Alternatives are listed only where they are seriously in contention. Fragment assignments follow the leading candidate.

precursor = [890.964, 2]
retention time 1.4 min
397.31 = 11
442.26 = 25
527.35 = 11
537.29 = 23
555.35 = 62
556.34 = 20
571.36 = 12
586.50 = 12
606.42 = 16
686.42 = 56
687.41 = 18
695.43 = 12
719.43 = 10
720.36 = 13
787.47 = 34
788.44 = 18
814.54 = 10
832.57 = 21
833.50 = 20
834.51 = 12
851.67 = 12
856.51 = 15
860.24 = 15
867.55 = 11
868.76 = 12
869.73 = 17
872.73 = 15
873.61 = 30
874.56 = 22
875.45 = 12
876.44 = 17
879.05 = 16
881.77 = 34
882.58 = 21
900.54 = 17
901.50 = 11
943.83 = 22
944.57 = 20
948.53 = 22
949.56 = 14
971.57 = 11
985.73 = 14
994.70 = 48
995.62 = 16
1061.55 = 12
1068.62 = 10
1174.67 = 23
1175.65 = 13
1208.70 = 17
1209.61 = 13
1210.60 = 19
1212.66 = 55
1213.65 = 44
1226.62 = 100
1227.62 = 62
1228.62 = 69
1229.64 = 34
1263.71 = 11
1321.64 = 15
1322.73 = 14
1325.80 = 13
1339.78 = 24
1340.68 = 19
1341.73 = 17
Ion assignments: none made
Best match: no confident match

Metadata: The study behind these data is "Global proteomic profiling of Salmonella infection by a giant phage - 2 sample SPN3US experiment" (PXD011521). The protease used was trypsin. What were the spectra measured on? LTQ Orbitrap Velos. MS2 resolution: low (0.5 m/z tolerance).